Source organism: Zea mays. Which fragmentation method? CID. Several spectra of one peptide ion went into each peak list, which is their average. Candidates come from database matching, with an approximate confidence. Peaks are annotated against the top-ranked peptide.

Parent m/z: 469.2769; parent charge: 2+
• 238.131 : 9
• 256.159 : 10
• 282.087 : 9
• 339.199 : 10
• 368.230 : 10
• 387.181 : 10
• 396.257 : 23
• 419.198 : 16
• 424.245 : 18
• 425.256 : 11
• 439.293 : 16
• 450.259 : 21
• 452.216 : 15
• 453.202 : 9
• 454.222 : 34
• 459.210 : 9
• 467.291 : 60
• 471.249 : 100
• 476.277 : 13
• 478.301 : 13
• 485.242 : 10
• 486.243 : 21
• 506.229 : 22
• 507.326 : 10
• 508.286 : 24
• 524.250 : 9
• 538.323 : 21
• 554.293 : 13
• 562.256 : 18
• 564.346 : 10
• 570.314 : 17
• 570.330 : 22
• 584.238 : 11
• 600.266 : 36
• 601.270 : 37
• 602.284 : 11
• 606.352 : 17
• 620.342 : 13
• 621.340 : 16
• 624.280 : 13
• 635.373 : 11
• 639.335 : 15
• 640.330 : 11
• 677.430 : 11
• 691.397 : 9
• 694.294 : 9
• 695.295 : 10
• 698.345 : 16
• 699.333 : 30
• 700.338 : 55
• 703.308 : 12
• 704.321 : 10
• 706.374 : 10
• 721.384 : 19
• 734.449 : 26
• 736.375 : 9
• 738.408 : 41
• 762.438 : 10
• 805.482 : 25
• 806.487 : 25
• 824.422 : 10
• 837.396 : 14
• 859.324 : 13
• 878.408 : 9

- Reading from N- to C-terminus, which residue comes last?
  Residue: asparagine (N).

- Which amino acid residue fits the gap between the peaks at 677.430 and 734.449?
  Gap of 57.019 observed, consistent with residue mass 57.021 for glycine (G).

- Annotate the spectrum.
  471.249 -> y5; 570.330 -> y6 +V; 738.408 -> y8 +PA; 368.230 -> b4; 467.291 -> b5 +V; 564.346 -> b6 +P; 677.430 -> b7 +L; 734.449 -> b8 +G; 805.482 -> b9 +A; 454.222 -> y5-NH3; 721.384 -> y8-NH3; 425.256 -> y9-NH3++; 450.259 -> b5-NH3; 439.293 -> a5; 339.199 -> internal PLGA; 396.257 -> internal KPAV; 478.301 -> internal PAVPL; 806.487 -> b9 M+1

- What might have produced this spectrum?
  - AKPAVPLGAN [very strong, 99%]